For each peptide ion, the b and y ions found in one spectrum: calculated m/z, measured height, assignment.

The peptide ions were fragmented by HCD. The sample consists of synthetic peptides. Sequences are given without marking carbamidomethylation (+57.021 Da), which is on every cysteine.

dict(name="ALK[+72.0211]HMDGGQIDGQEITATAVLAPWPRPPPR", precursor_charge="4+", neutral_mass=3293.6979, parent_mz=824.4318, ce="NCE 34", mass_to_charge=[175.119, 185.128, 360.219, 385.245, 441.711, 466.277, 501.785, 505.740, 522.303, 537.304, 562.282, 593.846, 619.795, 643.380, 648.306, 653.344, 678.899, 712.335, 729.422, 764.941, 768.371, 776.857, 815.465, 825.392, 872.007, 882.414, 883.923, 936.528, 1000.557, 1002.563, 1010.472, 1029.068, 1037.533, 1073.600, 1086.582, 1123.556, 1143.124, 1186.684, 1238.583, 1295.605, 1423.663, 1552.706, 1665.790], abundance=[43, 19, 8, 58, 13, 98, 77, 103, 54, 101, 35, 152, 68, 259, 18, 51, 236, 57, 460, 432, 102, 109, 999, 43, 470, 75, 9, 306, 44, 57, 368, 150, 9, 38, 208, 185, 30, 25, 130, 64, 52, 57, 12], ion=["y1", "b2", "y6^2+", "b3", "b8^2+", "y4", "y8^2+", "b9^2+", "b4", "y9^2+", "b10^2+", "y10^2+", "b11^2+", "y11^2+", "b12^2+", "b5", "y12^2+", "b13^2+", "y13^2+", "y14^2+", "b6", "b14^2+", "y15^2+", "b7", "y16^2+", "b8", "b16^2+", "y17^2+", "y18^2+", "y8", "b9", "y19^2+", "y28^3+", "y9", "y20^2+", "b10", "y21^2+", "y10", "b11", "b12", "b13", "b14", "b15"])

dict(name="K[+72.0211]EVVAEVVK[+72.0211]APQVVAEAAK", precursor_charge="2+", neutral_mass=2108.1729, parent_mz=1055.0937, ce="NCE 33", mass_to_charge=[147.113, 218.150, 289.187, 330.166, 418.230, 429.234, 489.267, 528.303, 588.335, 599.340, 687.404, 728.383, 827.451, 912.515, 926.519, 955.036, 983.552, 1126.635, 1183.668, 1282.737, 1381.805, 1510.848, 1581.885, 1680.953], abundance=[57, 55, 48, 670, 83, 951, 183, 270, 152, 269, 95, 270, 243, 999, 42, 50, 696, 43, 549, 469, 291, 203, 284, 115], ion=["y1", "y2", "y3", "b2", "y4", "b3", "y5", "b4", "y6", "b5", "y7", "b6", "b7", "y9", "b8", "y18^2+", "y10", "b9", "y11", "y12", "y13", "y14", "y15", "y16"])

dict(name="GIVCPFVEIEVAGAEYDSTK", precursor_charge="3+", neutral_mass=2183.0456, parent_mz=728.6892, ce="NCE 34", mass_to_charge=[147.113, 171.113, 248.160, 270.181, 335.193, 430.212, 450.219, 613.283, 674.333, 742.325, 773.401, 813.362, 870.384, 902.444, 941.421, 1015.528, 1040.490, 1144.571, 1169.532, 1282.616, 1411.659], abundance=[132, 346, 91, 196, 280, 75, 173, 290, 76, 233, 141, 175, 999, 300, 604, 75, 170, 132, 125, 38, 50], ion=["y1", "b2", "y2", "b3", "y3", "b4", "y4", "y5", "b6", "y6", "b7", "y7", "y8", "b8", "y9", "b9", "y10", "b10", "y11", "y12", "y13"])

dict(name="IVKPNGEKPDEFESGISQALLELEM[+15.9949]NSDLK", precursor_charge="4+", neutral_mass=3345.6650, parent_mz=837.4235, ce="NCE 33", mass_to_charge=[147.113, 213.160, 260.197, 341.255, 375.224, 462.256, 483.234, 495.252, 524.263, 543.270, 552.350, 576.299, 580.965, 604.297, 609.976, 652.662, 676.341, 677.854, 723.334, 738.414, 742.375, 785.891, 814.402, 852.377, 866.509, 870.944, 914.460, 965.461, 978.489, 996.993, 1014.008, 1070.550, 1078.589, 1094.503, 1127.092, 1191.613, 1207.588, 1320.672, 1354.700, 1391.709, 1483.743, 1570.775, 1627.796, 1740.880], abundance=[247, 143, 281, 96, 123, 142, 55, 59, 23, 35, 23, 270, 67, 147, 147, 26, 316, 66, 430, 69, 148, 100, 999, 697, 71, 597, 272, 678, 383, 25, 890, 290, 33, 762, 65, 87, 666, 148, 34, 94, 62, 27, 42, 54], ion=["y1", "b2", "y2", "b3", "y3", "y4", "y8^2+", "b13^3+", "b14^3+", "b15^3+", "b5", "y5", "b16^3+", "y10^2+", "b17^3+", "b18^3+", "b19^3+", "b12^2+", "y6", "b7", "b13^2+", "b14^2+", "b15^2+", "y7", "b8", "b16^2+", "b17^2+", "y8", "b18^2+", "y18^2+", "b19^2+", "b20^2+", "b10", "y9", "b21^2+", "b22^2+", "y10", "y11", "b12", "y12", "b13", "b14", "b15", "b16"])

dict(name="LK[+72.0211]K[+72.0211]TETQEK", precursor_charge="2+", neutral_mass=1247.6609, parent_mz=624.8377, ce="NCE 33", mass_to_charge=[147.113, 276.155, 314.207, 372.711, 404.214, 423.234, 468.238, 505.262, 514.324, 568.296, 615.371, 634.304, 735.352, 744.414, 845.461, 935.468, 973.520, 1102.563, 1135.584], abundance=[96, 66, 328, 2, 53, 3, 30, 174, 121, 282, 14, 134, 536, 12, 7, 999, 2, 4, 114], ion=["y1", "y2", "b2", "b5^2+", "y3", "b6^2+", "y7^2+", "y4", "b3", "y8^2+", "b4", "y5", "y6", "b5", "b6", "y7", "b7", "b8", "y8"])

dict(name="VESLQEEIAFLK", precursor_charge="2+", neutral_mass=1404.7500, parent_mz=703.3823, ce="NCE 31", mass_to_charge=[147.113, 229.118, 260.197, 316.150, 407.265, 429.234, 478.302, 545.811, 591.386, 653.848, 686.336, 720.429, 849.472, 977.530, 999.499, 1090.614, 1146.568, 1177.646], abundance=[999, 731, 187, 192, 174, 38, 158, 48, 126, 61, 106, 66, 330, 384, 15, 56, 12, 349], ion=["y1", "b2", "y2", "b3", "y3", "b4", "y4", "y9^2+", "y5", "y11^2+", "b6", "y6", "y7", "y8", "b9", "y9", "b10", "y10"])

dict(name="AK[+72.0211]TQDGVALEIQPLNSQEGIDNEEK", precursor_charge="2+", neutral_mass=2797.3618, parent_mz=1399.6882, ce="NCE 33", mass_to_charge=[272.160, 373.208, 519.241, 634.268, 772.384, 804.373, 843.421, 933.416, 1148.507, 1262.550, 1472.686], abundance=[408, 342, 438, 388, 373, 899, 193, 350, 474, 269, 999], ion=["b2", "b3", "y4", "y5", "b7", "y7", "b8", "y8", "y10", "y11", "y13"])

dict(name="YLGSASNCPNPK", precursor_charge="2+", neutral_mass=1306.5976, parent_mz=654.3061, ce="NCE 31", mass_to_charge=[244.166, 277.155, 334.176, 358.208, 365.171, 444.206, 455.261, 492.245, 572.774, 579.277, 615.292, 693.320, 729.335, 816.367, 887.404, 950.404, 974.436, 1031.458, 1064.447, 1144.542], abundance=[218, 213, 147, 14, 13, 30, 250, 27, 23, 34, 66, 25, 89, 254, 166, 7, 148, 999, 3, 27], ion=["y2", "b2", "b3", "y3", "y6^2+", "y8^2+", "y4", "b5", "y11^2+", "b6", "y5", "b7", "y6", "y7", "y8", "b9", "y9", "y10", "b10", "y11"])

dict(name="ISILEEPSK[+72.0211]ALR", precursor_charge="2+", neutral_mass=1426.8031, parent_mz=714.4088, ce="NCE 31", mass_to_charge=[175.119, 201.123, 288.203, 314.207, 359.240, 372.224, 427.292, 556.334, 557.809, 559.356, 646.388, 743.441, 872.484, 1001.526, 1114.610, 1227.694, 1314.726], abundance=[317, 495, 168, 264, 27, 57, 33, 25, 19, 26, 34, 999, 583, 772, 386, 107, 55], ion=["y1", "b2", "y2", "b3", "y3", "y6^2+", "b4", "b5", "y9^2+", "y4", "y5", "y6", "y7", "y8", "y9", "y10", "y11"])

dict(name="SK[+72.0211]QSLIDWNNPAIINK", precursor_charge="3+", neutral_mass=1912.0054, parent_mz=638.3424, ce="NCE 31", mass_to_charge=[131.081, 147.113, 261.156, 288.155, 328.211, 374.240, 385.232, 416.214, 487.324, 503.246, 535.293, 558.361, 572.785, 616.330, 629.807, 655.414, 678.333, 729.414, 769.457, 770.394, 813.436, 844.441, 883.500, 913.494, 1030.520, 1069.579, 1144.563, 1184.606, 1258.606, 1297.690], abundance=[45, 448, 582, 714, 386, 680, 21, 250, 339, 225, 56, 155, 8, 433, 135, 999, 62, 187, 256, 11, 79, 198, 145, 31, 34, 61, 4, 97, 32, 21], ion=["y2^2+", "y1", "y2", "b2", "y6^2+", "y3", "y7^2+", "b3", "y4", "b4", "y9^2+", "y5", "b9^2+", "b5", "b10^2+", "y6", "b11^2+", "b6", "y7", "b13^2+", "y14^2+", "b7", "y8", "y15^2+", "b8", "y9", "b9", "y10", "b10", "y11"])

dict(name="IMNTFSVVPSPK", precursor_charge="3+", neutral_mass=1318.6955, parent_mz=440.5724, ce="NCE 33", mass_to_charge=[147.113, 214.629, 244.166, 245.132, 331.198, 359.175, 428.250, 460.222, 527.319, 626.387, 713.419, 860.488], abundance=[206, 145, 999, 107, 228, 43, 851, 39, 246, 22, 67, 22], ion=["y1", "y4^2+", "y2", "b2", "y3", "b3", "y4", "b4", "y5", "y6", "y7", "y8"])

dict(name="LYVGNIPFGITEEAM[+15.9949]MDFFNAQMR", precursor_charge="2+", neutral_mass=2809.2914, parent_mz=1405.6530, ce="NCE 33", mass_to_charge=[175.119, 277.155, 306.159, 376.223, 433.245, 505.255, 547.287, 619.298, 660.372, 766.366, 913.435, 1028.462, 1159.502, 1306.538, 1377.575, 1506.617, 1635.660, 1736.708], abundance=[311, 740, 189, 145, 80, 249, 561, 270, 391, 318, 999, 206, 248, 109, 153, 110, 72, 158], ion=["y1", "b2", "y2", "b3", "b4", "y4", "b5", "y5", "b6", "y6", "y7", "y8", "y9", "y10", "y11", "y12", "y13", "y14"])

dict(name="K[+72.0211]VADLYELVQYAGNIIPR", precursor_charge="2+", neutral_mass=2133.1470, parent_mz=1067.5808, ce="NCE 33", mass_to_charge=[175.119, 272.172, 300.192, 371.229, 385.256, 486.256, 498.340, 599.340, 612.383, 669.404, 733.382, 740.441, 762.403, 891.446, 903.505, 1004.530, 1031.563, 1130.632, 1243.716, 1372.758, 1535.822, 1648.906, 1763.933, 1834.970, 1934.038], abundance=[296, 788, 473, 371, 270, 457, 92, 132, 76, 345, 24, 370, 82, 118, 557, 99, 999, 828, 648, 716, 759, 239, 203, 271, 41], ion=["y1", "y2", "b2", "b3", "y3", "b4", "y4", "b5", "y5", "y6", "b12^2+", "y7", "b6", "b7", "y8", "b8", "y9", "y10", "y11", "y12", "y13", "y14", "y15", "y16", "y17"])